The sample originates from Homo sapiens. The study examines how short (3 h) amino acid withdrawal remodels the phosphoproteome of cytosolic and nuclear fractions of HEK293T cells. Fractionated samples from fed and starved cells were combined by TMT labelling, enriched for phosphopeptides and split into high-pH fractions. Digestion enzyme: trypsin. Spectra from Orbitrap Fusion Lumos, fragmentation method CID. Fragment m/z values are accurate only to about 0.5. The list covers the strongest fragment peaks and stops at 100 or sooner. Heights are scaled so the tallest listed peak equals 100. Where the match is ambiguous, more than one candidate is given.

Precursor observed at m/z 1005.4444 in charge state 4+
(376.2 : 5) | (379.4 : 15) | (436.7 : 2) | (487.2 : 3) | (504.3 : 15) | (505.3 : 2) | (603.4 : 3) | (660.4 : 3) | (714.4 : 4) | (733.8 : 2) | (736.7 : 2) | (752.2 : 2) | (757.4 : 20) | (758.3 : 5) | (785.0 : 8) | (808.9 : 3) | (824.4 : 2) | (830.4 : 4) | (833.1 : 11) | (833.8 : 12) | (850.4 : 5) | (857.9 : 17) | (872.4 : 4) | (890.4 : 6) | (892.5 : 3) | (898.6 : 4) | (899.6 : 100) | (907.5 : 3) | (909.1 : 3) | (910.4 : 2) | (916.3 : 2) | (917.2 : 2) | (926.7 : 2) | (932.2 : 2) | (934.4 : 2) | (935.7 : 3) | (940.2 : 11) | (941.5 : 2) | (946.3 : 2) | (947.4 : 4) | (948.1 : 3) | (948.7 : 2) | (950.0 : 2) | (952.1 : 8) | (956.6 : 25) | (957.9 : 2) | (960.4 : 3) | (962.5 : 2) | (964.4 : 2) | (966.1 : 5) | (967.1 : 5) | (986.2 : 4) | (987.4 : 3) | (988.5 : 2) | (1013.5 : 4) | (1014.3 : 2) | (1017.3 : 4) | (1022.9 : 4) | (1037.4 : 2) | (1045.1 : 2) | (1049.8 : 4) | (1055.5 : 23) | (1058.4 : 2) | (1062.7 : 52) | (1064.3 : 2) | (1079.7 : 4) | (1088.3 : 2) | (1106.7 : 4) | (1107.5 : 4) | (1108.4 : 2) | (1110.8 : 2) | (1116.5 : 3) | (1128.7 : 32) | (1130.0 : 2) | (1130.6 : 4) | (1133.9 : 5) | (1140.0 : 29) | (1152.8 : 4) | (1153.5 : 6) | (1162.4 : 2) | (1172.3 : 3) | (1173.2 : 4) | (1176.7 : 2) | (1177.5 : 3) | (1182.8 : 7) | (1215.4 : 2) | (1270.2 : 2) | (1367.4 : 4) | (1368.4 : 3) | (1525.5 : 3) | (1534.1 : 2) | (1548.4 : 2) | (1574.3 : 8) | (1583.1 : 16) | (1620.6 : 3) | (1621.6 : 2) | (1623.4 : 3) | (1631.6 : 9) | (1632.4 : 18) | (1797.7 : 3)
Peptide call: (+229.16)-TEGSENS(+79.97)DLDK(+229.16)T(+79.97)PPPS(+79.97)PPPEEDEDPGVQK(+229.16)
Estimated probability: 50%
Not ruled out: (+229.16)-TEGS(+79.97)ENSDLDK(+229.16)T(+79.97)PPPS(+79.97)PPPEEDEDPGVQK(+229.16) - 25%; (+229.16)-T(+79.97)EGSENSDLDK(+229.16)T(+79.97)PPPS(+79.97)PPPEEDEDPGVQK(+229.16) - 5%
Localization is not certain.
From protein: Chromodomain-helicase-DNA-binding protein 7 (CHD7, Q9P2D1)
Peak labels (first sequence): 899.6: b(12)-H3PO4(2+) | 1062.7: y(17)(2+) | 1128.7: b(16)-H3PO4(2+) | 956.6: y(15)-H2O(2+) | 757.4: y(5) | 857.9: b(11)(2+) | 1583.1: b(24)-H3PO4(2+) | 379.4: y(5)(2+) | 504.3: y(2) | 833.8: y(13)(2+) | 1631.6: b(24)(2+) or b(25)-H3PO4(2+) | 785.0: y(12)(2+) | 1574.3: b(23)(2+) | 758.3: y(5) isotope | 376.2: y(1) | 1013.5: y(17)-H3PO4(2+) | 872.4: y(6) | 830.4: b(6)-NH3 | 603.4: y(3) | 660.4: y(4) | 808.9: b(11)-H3PO4(2+) | 1797.7: b(12)-H3PO4 | 1116.5: y(8) | 1525.5: b(23)-H3PO4(2+) | 948.1: b(13)-H3PO4(2+) | 505.3: y(2) isotope | 1045.1: b(15)-H3PO4(2+)